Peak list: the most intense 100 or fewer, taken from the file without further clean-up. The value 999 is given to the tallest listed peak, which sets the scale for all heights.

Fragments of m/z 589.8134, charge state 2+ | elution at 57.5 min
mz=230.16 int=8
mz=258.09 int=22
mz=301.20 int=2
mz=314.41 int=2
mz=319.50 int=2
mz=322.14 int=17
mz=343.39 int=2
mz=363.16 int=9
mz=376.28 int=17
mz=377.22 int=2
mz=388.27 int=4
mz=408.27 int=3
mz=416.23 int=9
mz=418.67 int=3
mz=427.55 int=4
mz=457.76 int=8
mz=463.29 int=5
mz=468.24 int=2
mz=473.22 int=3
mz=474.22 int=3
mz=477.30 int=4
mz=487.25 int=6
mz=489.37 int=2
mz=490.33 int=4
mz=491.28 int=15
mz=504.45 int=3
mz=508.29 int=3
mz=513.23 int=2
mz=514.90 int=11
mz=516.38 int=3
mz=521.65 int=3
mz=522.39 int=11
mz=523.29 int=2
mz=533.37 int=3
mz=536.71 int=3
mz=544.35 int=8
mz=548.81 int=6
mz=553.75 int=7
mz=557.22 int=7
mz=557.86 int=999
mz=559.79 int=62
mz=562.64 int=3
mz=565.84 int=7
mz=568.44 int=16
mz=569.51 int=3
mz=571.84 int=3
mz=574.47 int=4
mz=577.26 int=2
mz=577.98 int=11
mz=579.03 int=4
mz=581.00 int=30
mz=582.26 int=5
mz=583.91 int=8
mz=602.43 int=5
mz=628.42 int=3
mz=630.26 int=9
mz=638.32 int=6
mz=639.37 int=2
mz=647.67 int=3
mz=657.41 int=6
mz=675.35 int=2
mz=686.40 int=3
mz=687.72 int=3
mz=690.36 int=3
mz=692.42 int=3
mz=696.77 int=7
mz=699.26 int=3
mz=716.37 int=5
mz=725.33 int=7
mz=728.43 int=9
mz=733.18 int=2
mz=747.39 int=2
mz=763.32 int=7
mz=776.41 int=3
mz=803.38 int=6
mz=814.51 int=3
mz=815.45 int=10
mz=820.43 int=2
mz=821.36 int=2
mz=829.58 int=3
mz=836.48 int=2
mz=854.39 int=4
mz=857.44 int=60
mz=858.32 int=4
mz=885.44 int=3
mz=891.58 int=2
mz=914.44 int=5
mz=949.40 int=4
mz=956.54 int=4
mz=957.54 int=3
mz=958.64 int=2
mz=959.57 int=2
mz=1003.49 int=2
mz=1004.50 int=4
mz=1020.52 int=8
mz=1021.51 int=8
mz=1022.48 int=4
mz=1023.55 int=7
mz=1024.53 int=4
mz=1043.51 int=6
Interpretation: (tmt)-WAGLAEM(ox)R
Est. probability: 0.90
Mods: a TMT 6/10/11-plex tag on the N-terminus and oxidation on M7
Molecular formula: C49[13C]4H84N13[15N]O14S
Monoisotopic mass: 1177.6117 Da
Precursor error: +0.5 ppm
Bonds covered: 1 of 7
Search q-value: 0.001
Protein: Ubiquitin thioesterase otulin (OTULIN, Q96BN8)
Protein positions: 199-206
Precursor neutral mass: 1177.612 Da
Order taken from the database: W1-E6, M7-R8
Interpreted peaks: 581.00: parent-H2O++, 857.44: b6, 858.32: b6 isotope

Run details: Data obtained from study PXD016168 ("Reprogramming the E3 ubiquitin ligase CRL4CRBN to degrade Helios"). organism=Homo sapiens. Conditions of this sample: run type: fraction series; strain: Jurkat; material: cells; health: T-cell acute lymphoblastic leukemia cell line; time: 4 hours; tmt channels: vehicle (DMSO) x3, ALV1 1 µM, ALV2 1 µM; fraction: 2. Proteins were digested with trypsin. The measurements used Orbitrap Fusion Lumos as the mass spectrometer and CID for fragmentation. The fragment scans are low resolution (about ±0.5 m/z).